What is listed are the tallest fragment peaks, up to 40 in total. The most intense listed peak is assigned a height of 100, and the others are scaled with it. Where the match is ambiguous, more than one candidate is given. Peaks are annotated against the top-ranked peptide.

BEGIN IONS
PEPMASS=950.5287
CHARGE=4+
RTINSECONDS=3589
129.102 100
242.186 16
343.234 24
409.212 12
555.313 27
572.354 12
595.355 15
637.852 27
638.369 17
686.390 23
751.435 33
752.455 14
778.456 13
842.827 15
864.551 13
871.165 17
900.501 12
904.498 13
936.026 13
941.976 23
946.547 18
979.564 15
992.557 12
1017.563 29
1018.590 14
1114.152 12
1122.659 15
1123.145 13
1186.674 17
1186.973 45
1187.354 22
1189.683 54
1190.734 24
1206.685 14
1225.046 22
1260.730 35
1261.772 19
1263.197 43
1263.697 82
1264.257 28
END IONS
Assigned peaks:
| m/z | ion |
|---|---|
| 343.234 | y3 +PVK |
| 555.313 | y5 +PD |
| 751.435 | y7 +PV |
| 979.564 | y9 +DI |
| 1189.683 | y11 +PL |
| 595.355 | y11(2+) |
| 1260.730 | y12 +A |
| 1263.197 | y24(2+) |
| 242.186 | b2 +KI |
| 1017.563 | b9 |
| 637.852 | b11(2+) +KE |
| 686.390 | b12(2+) +P |
| 778.456 | b14(2+) +AL |
| 129.102 | y1-18 |
| 992.557 | y19-17(2+) |
| 1263.697 | y24(2+) 13C |
Interpretation: KISELDAFLKEPALNEANLSNLKAPLDIPVPDPVK (0.90)
PTMs: none | Chemical formula: C173H284N42O53 | Matched intensity: 56% | Cleavages seen: 11 of 34 | Protein's organism: Homo sapiens | Neutral mass: 3798.086 Da | Order taken from the database: K1-I2, S3-L9, K10-E11, A13-L14, N15-K23, P25-L26, D27-I28, P29-V30, P31-D32, P33-K35

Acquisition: Species sampled: Homo sapiens. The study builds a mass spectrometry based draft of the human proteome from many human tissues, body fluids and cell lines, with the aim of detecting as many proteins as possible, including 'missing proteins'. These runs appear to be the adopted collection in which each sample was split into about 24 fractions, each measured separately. Protease for the digest: trypsin. Spectra were acquired by HCD fragmentation.